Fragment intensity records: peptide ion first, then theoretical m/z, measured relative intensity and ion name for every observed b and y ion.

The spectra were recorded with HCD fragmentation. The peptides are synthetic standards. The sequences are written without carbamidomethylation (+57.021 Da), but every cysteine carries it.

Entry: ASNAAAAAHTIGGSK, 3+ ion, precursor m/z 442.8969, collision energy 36
147.113	26	y1+
159.076	34	b2+
234.145	22	y2+
273.119	41	b3+
291.166	16	y3+
344.156	10	b4+
348.188	61	y4+
350.193	51	y7++
385.711	29	y8++
415.194	2	b5+
421.230	31	y9++
456.749	47	y10++
461.272	62	y5+
492.267	17	y11++
527.786	11	y12++
562.320	100	y6+
584.807	2	y13++
699.378	74	y7+
770.416	55	y8+
841.453	52	y9+
912.490	42	y10+
983.527	18	y11+
1054.564	2	y12+

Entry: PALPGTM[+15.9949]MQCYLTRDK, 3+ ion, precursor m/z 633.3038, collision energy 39
147.113	85	y1+
169.097	100	b2+
262.140	5	y2+
282.181	20	b3+
519.289	22	y4+
537.303	5	b6+
632.373	16	y5+
684.339	12	b7+
795.436	21	y6+
808.865	7	y13++
955.467	30	y7+
1083.525	19	y8+
1214.566	10	y9+

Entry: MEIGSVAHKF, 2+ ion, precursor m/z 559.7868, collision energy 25
166.086	58	y1+
261.090	100	b2+
294.181	12	y2+
374.174	12	b3+
429.745	33	y8++
431.240	12	y3+
477.247	12	b9++
494.267	7	y9++
502.277	12	y4+
601.346	7	y5+
617.296	5	b6+
745.399	76	y7+
825.392	12	b8+
858.483	88	y8+
987.526	13	y9+

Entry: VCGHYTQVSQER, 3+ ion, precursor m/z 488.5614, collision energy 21
175.119	3	y1+
216.614	1	y3++
260.106	9	b2+
260.130	8	y4++
304.162	4	y2+
309.129	3	b5++
309.664	6	y5++
359.652	11	b6++
373.693	3	y6++
423.682	42	b7++
432.220	15	y3+
454.187	5	b4+
473.216	16	b8++
505.749	3	y8++
516.732	6	b9++
519.252	95	y4+
574.278	3	y9++
602.789	48	y10++
617.250	3	b5+
618.321	44	y5+
682.804	100	y11++
718.298	7	b6+
746.379	13	y6+
846.356	35	b7+
945.425	4	b8+
1010.490	2	y8+

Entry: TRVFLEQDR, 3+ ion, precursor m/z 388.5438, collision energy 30
175.119	34	y1+
209.606	1	y3++
258.156	19	b2+
290.146	17	y2+
357.224	26	b3+
418.204	55	y3+
504.293	100	b4+
531.788	1	y8++
547.247	60	y4+
617.377	34	b5+
660.331	11	y5+
746.420	5	b6+

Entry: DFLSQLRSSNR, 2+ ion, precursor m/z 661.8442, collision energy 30
175.119	10	y1+
263.103	17	b2+
376.187	7	b3+
376.194	7	y3+
430.735	1	b7++
430.738	1	y7++
463.219	8	b4+
463.226	8	y4+
474.251	2	b8++
474.254	2	y8++
530.797	3	y9++
604.331	100	y10++
860.462	2	b7+
860.470	2	y7+
947.495	1	b8+
947.502	1	y8+
1148.569	7	b10+

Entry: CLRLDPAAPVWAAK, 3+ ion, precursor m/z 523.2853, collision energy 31
147.113	17	y1+
159.094	5	Imm-W
218.150	11	y2+
289.187	12	y3+
329.671	23	b5++
336.197	49	y6++
371.716	4	y7++
378.197	39	b6++
413.716	18	b7++
449.234	11	b8++
455.761	4	y9++
475.266	35	y4+
574.335	19	y5+
640.334	5	b11++
658.334	100	b5+
671.388	90	y6+
742.425	37	y7+
755.387	17	b6+
813.462	5	y8+
826.424	57	b7+
897.461	34	b8+

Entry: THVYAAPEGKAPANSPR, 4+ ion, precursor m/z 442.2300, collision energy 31
175.119	20	y1+
239.114	23	b2+
272.172	10	y2+
321.172	11	y6++
338.182	32	b3+
359.204	12	y3+
375.200	100	y11+++
375.861	19	b11+++
449.249	19	y9++
473.247	23	y4+
501.246	21	b4+
513.770	24	y10++
544.284	29	y5+
562.296	66	y11++
563.288	8	b11++
572.283	44	b5+
641.337	61	y6+
643.320	26	b6+
712.374	34	y7+
897.490	9	y9+

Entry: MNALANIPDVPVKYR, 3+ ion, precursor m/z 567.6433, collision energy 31
175.119	16	y1+
246.091	38	b2+
317.128	40	b3+
331.703	16	y5++
338.182	2	y2+
381.237	17	y6++
430.212	4	b4+
466.277	7	y3+
487.277	75	y8++
501.249	2	b5+
543.819	13	y9++
565.346	4	y4+
600.840	7	y10++
615.292	3	b6+
636.359	24	y11++
662.398	41	y5+
692.901	8	y12++
728.420	12	y13++
761.467	18	y6+
785.441	7	y14++
876.494	6	y7+
973.547	100	y8+
1086.631	3	y9+
1200.674	2	y10+
1271.711	2	y11+

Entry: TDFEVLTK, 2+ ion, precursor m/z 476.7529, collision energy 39
147.113	44	y1+
217.082	58	b2+
248.160	100	y2+
361.245	56	y3+
364.150	8	b3+
460.313	38	y4+
493.193	4	b4+
589.356	26	y5+
592.261	1	b5+
705.345	1	b6+
736.424	28	y6+
851.451	9	y7+

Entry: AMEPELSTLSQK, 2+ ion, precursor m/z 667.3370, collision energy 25
147.113	2	y1+
203.085	36	b2+
275.171	2	y2+
332.127	28	b3+
362.203	8	y3+
453.251	1	y8++
475.287	3	y4+
501.777	84	y9++
558.223	1	b5+
566.298	12	y10++
576.335	7	y5+
631.818	1	y11++
663.367	18	y6+
671.307	3	b6+
776.451	8	y7+
905.494	5	y8+
972.471	1	b9+
1002.547	100	y9+
1059.503	1	b10+
1131.589	15	y10+

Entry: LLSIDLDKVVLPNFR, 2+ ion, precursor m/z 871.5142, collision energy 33
175.119	15	y1+
227.175	50	b2+
314.207	47	b3+
322.187	4	y2+
427.292	3	b4+
436.230	4	y3+
486.803	5	y8++
533.283	100	y4+
542.318	23	b5+
600.859	5	y10++
646.367	57	y5+
655.403	4	b6+
658.372	12	y11++
714.914	11	y12++
745.436	89	y6+
758.430	44	y13++
770.429	9	b7+
784.458	2	b14++
814.972	14	y14++
844.504	77	y7+
898.524	8	b8+
972.599	51	y8+
997.593	16	b9+
1087.626	55	y9+
1096.661	10	b10+
1200.710	24	y10+
1209.745	6	b11+
1315.737	42	y11+
1428.821	6	y12+
1515.853	16	y13+

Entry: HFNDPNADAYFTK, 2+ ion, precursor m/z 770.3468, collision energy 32
147.113	23	y1+
248.160	43	y2+
285.135	100	b2+
363.154	4	b6++
395.229	39	y3+
398.672	7	b7++
399.178	13	b3+
456.186	11	b8++
465.222	1	y8++
491.704	5	b9++
513.748	3	y9++
514.204	86	b4+
558.292	20	y4+
573.236	2	b10++
629.329	34	y5+
697.294	3	b12++
725.300	8	b6+
744.356	9	y6+
796.337	8	b7+
815.393	7	y7+
911.364	23	b8+
929.436	4	y8+
982.401	40	b9+
1026.489	93	y9+
1141.516	12	y10+
1145.465	33	b10+
1255.559	38	y11+
1292.533	14	b11+
1402.627	21	y12+

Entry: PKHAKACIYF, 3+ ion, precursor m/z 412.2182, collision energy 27
166.086	100	y1+
226.155	18	b2+
281.677	1	b5++
329.150	12	y2+
363.214	7	b3+
397.211	26	b7++
434.251	9	b4+
442.234	1	y3+
453.753	71	b8++
535.284	24	b9++
562.346	4	b5+
633.383	4	b6+
793.414	7	b7+
906.498	6	b8+